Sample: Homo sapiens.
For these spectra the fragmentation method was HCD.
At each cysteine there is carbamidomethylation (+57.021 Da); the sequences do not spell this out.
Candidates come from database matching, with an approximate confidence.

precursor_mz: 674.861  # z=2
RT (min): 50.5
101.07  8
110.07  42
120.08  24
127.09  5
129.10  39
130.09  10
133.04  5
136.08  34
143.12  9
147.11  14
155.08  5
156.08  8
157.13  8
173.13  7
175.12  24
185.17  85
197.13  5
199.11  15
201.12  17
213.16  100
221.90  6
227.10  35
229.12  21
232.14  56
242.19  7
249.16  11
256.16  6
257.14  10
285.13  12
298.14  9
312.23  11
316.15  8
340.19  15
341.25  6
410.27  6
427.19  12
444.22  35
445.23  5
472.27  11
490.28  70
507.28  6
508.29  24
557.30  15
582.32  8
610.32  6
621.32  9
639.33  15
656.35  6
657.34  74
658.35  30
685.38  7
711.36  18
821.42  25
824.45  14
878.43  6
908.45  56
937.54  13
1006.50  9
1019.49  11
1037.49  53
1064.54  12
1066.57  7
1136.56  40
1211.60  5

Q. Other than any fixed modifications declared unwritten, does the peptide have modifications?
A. Modifications to report: none.

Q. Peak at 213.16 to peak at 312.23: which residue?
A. gap=99.07; residue=valine (V); residue mass=99.07

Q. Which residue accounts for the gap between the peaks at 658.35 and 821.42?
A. The gap is 163.07, which matches tyrosine (Y), residue mass 163.06.

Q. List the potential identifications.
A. VLVESYTLPDGR
Probability: 0.99

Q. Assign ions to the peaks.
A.
* 136.08 = Imm-Y
* 175.12 = y1
* 185.17 = a2
* 201.12 = int. VE-28
* 213.16 = b2
* 229.12 = int. VE
* 232.14 = y2
* 298.14 = int. VES-18
* 312.23 = b3
* 316.15 = int. VES
* 427.19 = y4-17
* 444.22 = y4
* 557.30 = y5
* 658.35 = y6
* 821.42 = y7
* 908.45 = y8
* 1019.49 = y9-18
* 1037.49 = y9
* 1136.56 = y10